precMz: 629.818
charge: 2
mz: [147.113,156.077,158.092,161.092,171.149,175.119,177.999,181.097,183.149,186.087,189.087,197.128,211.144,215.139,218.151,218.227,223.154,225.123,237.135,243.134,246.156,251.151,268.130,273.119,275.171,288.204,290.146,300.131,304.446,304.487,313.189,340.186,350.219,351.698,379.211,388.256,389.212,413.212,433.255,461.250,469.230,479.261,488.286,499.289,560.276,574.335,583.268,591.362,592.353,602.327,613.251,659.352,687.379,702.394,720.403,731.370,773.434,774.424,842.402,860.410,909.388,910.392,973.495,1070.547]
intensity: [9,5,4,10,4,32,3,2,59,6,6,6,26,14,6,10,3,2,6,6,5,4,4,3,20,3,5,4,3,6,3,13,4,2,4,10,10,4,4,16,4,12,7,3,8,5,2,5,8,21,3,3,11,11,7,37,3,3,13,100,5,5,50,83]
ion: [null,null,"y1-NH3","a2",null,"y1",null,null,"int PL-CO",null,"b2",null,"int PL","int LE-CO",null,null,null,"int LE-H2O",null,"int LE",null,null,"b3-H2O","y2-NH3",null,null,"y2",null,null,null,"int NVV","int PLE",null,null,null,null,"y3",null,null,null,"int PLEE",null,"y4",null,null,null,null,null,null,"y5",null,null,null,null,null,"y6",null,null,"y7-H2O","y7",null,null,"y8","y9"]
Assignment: STPLEENVVDR
P(correct): 99%
Calculated mass: 1257.6201 Da | Intensity explained: 68% | Bonds covered: 9 of 10 | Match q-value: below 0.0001 | Protein: Mitotic interactor and substrate of PLK1 (MISP, Q8IVT2) | Residues: 178-188 | Order taken from the database: S1-T2

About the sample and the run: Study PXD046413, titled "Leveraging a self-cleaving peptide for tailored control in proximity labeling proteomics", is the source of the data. The specimen is from Homo sapiens. Sample details: material: cells; extract: streptavidin pull-down of biotinylated proteins. Proteins were subjected to digestion with trypsin. Instrument used: Q Exactive HF. Fragment m/z values are singly charged equivalents where a charge could be assigned, and as recorded otherwise.